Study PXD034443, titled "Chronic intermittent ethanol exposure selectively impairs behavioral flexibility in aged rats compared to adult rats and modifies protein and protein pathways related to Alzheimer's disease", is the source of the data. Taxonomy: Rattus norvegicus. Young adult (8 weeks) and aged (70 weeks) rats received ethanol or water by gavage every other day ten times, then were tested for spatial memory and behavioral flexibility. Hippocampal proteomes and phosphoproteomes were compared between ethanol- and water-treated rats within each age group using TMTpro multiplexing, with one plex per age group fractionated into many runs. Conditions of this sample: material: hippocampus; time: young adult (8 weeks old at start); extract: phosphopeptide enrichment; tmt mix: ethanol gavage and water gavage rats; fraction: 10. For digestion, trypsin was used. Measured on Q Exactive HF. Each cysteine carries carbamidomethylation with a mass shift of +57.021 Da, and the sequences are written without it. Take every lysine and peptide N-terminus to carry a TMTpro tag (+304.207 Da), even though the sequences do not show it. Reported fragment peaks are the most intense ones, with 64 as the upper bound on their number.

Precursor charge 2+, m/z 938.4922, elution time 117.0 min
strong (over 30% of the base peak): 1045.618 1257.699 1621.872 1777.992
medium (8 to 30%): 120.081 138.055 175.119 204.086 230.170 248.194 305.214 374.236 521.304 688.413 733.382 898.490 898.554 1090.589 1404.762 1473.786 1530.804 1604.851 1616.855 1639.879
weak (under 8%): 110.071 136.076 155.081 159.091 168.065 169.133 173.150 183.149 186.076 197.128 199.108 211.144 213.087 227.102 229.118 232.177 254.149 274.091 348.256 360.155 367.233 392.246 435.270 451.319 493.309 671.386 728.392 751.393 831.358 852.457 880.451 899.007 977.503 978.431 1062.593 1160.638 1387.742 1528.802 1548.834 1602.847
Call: S[+79.9663]FPDFPIPGVLFR (0.99)
Modified residues: phosphorylation on S1
Calculated monoisotopic mass: 1874.9657 Da
Error: +2.2 ppm
Explained intensity: 40%
Bonds covered: 8 of 12
Order taken from the database: P6-I7, P8-V10, L11-F12
Ions assigned:
imm. F: 120.081
y(1): 175.119
internal PGV: 254.149
cleaved tag: 305.214
internal FPD: 360.155
internal IPGV: 367.233
y(3): 435.270
b(2)-H3PO4: 521.304
y(6)-NH3: 671.386
y(6): 688.413
b(4)-H3PO4: 733.382
b(4): 831.358
b(5)-H3PO4: 880.451
y(8): 898.554
b(6)-H3PO4: 977.503
b(5): 978.431
y(9): 1045.618
b(7)-H3PO4: 1090.589
y(10): 1160.638
y(11): 1257.699
y(12)-NH3: 1387.742
y(12): 1404.762